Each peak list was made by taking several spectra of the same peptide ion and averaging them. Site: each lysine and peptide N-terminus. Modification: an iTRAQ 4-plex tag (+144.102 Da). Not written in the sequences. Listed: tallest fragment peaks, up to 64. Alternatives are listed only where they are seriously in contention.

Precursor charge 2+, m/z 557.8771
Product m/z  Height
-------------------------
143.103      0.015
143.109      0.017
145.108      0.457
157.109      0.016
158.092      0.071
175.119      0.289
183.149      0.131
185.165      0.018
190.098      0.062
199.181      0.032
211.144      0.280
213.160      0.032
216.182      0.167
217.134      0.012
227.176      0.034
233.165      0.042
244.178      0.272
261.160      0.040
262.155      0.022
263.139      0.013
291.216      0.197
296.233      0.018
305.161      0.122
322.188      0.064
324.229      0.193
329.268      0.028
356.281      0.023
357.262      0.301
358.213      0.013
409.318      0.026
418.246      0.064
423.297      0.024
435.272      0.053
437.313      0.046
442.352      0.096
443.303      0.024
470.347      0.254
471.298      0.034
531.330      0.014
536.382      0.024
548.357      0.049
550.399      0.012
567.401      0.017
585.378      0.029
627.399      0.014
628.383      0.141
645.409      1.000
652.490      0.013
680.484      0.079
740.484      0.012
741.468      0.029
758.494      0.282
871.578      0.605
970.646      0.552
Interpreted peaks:
645.41 → y5
871.58 → y7
145.11 → tag ion
357.26 → b2
175.12 → y1
758.49 → y6
211.14 → int. LP
244.18 → b1
470.35 → b3
324.23 → int. LLP
216.18 → a1
628.38 → y5-NH3
183.15 → int. LP-CO
305.16 → y2-NH3
442.35 → a3
680.48 → b5
158.09 → y1-NH3
418.25 → y3-NH3
322.19 → y2
435.27 → y3
548.36 → y4
437.31 → int. LLPL
233.17 → int. IF-CO
261.16 → int. IF
471.30 → int. PLIF
227.18 → int. LL
199.18 → int. LL-CO
741.47 → y6-NH3
329.27 → a2
567.40 → b4
157.11 → y1-H2O
531.33 → y4-NH3
652.49 → a5
Ranking:
1. VLLPLIFR: 99%
Formula: C53[13C]3H95N12[15N]O10
Share of listed intensity explained: 82%

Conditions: Taxonomy: Plasmodium falciparum. Precursors were fragmented using HCD.